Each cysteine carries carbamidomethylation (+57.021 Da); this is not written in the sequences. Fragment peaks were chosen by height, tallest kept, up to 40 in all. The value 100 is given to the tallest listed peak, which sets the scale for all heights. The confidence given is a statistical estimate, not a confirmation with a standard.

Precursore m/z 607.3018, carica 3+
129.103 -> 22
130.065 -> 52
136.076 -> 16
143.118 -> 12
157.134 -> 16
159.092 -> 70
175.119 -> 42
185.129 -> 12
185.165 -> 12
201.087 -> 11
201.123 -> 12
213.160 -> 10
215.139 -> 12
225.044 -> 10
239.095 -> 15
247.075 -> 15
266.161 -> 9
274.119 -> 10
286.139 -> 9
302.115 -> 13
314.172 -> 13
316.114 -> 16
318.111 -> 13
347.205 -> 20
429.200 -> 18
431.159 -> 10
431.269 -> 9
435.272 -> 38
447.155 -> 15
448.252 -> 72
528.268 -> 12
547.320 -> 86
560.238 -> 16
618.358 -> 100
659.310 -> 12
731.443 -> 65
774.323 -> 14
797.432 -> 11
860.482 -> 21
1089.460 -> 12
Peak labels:
175.119: y1 +R
347.205: y3 +TA
448.252: y4 +T
547.320: y5 +V
618.358: y6 +A
731.443: y7 +L
860.482: y8 +E
247.075: b2 +MD
318.111: b3 +A
447.155: b4 +E
560.238: b5 +L
659.310: b6 +V
1089.460: b9 +DWE
157.134: int(LA-CO)
185.129: int(LA)
185.165: int(LV-CO)
201.087: int(AE)
201.123: int(VT)
213.160: int(LV)
274.119: int(DW-CO)
302.115: int(DW)
314.172: int(AEL)
316.114: int(DAE)
429.200: int(DAEL)
431.159: int(DWE)
159.092: Imm-W
Best hit: MDAELVDWELAVTTAR
Assignment confidence: 99%
Alternative assignments: none
PTMs: none; Intensity explained: 75%; Cleavages seen: 12 of 15; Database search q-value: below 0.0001; Source protein: Coenzyme F420 biosynthesis-associated protein (FRAAL6586, Q0RBH7); Organism: Frankia alni; Precursor neutral mass: 1818.884 Da

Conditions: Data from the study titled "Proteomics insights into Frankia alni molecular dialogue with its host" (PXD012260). Sampled organism(s): Frankia alni ACN14a. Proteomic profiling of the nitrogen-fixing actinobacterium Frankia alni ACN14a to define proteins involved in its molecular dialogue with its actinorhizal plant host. Experimental condition: strain: ACN14a. Proteins were proteolysed with trypsin. Spectra from Q Exactive.